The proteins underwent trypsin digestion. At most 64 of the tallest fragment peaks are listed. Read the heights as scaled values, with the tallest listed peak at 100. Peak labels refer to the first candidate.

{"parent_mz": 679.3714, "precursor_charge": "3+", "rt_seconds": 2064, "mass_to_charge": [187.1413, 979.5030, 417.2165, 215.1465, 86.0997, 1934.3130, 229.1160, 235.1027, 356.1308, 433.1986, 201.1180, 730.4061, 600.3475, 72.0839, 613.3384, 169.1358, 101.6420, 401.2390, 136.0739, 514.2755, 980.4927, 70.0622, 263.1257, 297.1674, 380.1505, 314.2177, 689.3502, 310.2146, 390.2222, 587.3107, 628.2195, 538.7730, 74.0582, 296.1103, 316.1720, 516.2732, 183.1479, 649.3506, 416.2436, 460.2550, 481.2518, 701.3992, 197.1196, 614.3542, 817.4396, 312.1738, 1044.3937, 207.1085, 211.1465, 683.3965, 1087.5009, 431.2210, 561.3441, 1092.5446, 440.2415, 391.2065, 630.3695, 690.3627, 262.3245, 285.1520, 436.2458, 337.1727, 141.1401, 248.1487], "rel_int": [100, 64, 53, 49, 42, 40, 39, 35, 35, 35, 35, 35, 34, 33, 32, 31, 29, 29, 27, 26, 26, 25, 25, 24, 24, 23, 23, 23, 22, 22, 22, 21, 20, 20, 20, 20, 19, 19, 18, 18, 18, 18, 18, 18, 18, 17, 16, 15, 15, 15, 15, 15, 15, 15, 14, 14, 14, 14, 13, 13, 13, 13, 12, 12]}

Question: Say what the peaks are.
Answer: 74.0582 [y_1^2+ +K]; 390.2222 [y_3 +WG]; 600.3475 [y_5 +PI]; 701.3992 [y_6 +T]; 979.5030 [y_8 +YD]; 1092.5446 [y_9 +L]; 215.1465 [b_2 +TL]; 314.2177 [b_3 +V]; 401.2390 [b_4 +S]; 683.3965 [y_6-H2O]; 481.2518 [y_8-H2O^2+]; 587.3107 [y_10-H2O^2+]; 730.4061 [b_7-H2O]; 187.1413 [a_2]; 310.2146 [int(PVL)]; 380.1505 [int(YDT)]; 689.3502 [int(PVLYDT)]; 70.0622 [imm(P)]; 136.0739 [imm(Y)]; 690.3627 [int(PVLYDT) iso1]; 980.4927 [y_8 iso1]

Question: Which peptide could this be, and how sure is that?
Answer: TLVSFVTPVLYDTPIWGK, probability 99%